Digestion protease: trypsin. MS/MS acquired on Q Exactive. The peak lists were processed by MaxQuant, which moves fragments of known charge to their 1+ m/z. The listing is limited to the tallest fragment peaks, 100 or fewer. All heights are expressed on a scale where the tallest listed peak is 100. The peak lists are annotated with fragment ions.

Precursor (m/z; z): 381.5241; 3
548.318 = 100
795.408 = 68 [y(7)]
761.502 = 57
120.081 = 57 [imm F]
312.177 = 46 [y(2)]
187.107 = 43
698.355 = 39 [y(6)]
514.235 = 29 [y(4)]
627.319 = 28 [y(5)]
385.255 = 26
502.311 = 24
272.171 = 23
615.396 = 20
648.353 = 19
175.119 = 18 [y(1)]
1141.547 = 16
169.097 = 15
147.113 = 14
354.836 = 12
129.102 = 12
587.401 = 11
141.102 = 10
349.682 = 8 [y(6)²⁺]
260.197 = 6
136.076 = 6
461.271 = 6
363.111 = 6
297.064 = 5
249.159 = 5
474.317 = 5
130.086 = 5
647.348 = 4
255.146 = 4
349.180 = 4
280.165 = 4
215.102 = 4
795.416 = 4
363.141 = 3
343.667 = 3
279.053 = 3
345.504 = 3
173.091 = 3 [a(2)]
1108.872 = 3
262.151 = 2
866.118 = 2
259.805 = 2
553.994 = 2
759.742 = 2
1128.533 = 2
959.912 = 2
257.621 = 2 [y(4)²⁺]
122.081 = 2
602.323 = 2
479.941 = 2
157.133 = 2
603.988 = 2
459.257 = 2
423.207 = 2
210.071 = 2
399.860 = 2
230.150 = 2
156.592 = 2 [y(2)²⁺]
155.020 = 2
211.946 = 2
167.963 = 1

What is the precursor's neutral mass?
Subtract 1.00728 from the m/z and multiply the result by 3: 1141.550 Da.

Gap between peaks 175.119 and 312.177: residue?
The residue mass of histidine (H) is 137.059, which matches the gap of 137.058.

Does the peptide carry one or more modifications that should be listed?
Nope.

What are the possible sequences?
EAFPAISDHR [99%]